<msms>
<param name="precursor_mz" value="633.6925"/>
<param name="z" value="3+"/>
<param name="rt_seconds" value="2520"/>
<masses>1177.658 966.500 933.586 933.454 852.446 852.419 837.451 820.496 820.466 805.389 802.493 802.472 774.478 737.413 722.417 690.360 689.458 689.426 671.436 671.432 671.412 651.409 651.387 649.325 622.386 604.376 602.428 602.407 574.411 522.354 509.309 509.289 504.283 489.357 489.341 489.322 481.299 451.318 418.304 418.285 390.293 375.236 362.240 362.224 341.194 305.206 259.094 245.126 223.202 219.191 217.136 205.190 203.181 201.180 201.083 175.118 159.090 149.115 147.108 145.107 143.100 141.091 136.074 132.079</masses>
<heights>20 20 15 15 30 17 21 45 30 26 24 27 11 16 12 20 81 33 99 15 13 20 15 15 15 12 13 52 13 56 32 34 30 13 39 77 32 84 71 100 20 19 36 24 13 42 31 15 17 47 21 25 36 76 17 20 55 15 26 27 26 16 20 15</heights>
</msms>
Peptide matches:
#1 [+304.2054]-IALSMIEDAEAK[+304.2054] - very high
Theoretical neutral mass: 1898.0644 Da; Explained intensity: 32%; Bonds covered: 11 of 11; Measured neutral mass: 1898.056 Da; Stretches of unproven order: none
Matched peaks: b4-H2O (671.436); y1 (451.318); b4 (689.458); b1 (418.304); y2 (522.354); b5 (820.496); b2 (489.341); b5-H2O (802.472); y5 (837.451); y3 (651.409); b8 (1177.658); y6 (966.500); y9 2+ (649.325); b6 (933.586); b3 (602.428)

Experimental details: Sample origin: Arachis hypogaea. Experimental condition: run type: fraction series; material: shell; extract: high-pH reversed-phase peptide fraction; itraq channels: mixed treatment conditions. Digestion of the proteins employed trypsin. The instrument used was TripleTOF 5600.